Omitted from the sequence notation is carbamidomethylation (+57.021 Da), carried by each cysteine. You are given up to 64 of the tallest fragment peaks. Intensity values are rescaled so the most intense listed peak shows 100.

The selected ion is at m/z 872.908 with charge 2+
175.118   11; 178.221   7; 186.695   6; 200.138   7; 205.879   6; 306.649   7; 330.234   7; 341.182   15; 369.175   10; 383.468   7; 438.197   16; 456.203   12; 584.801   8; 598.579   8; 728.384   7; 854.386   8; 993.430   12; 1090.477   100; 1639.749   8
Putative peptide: (pyro)-QGSLSAKPPESEGFGDR
How sure: 90%
Modified residues: cyclisation to pyroglutamate on the N-terminus
Formula: C74H113N21O28
Calculated mass: 1743.8064 Da
Observed mass: 1743.801 Da
Order not shown by the fragments: Q1-L4, A6-K7, P9-D16
Fragment annotation: {"1090.477": "y(10)", "438.197": "b(5)-H2O", "341.182": "a(4)", "456.203": "b(5)", "993.430": "y(9)", "175.118": "y(1)", "369.175": "b(4)", "200.138": "int AK"}

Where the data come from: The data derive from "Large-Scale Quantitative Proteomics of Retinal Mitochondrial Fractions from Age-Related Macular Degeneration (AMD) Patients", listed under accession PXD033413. Sample from Homo sapiens. The enzyme used for digestion was trypsin. The instrument in this experiment was Orbitrap Fusion Lumos.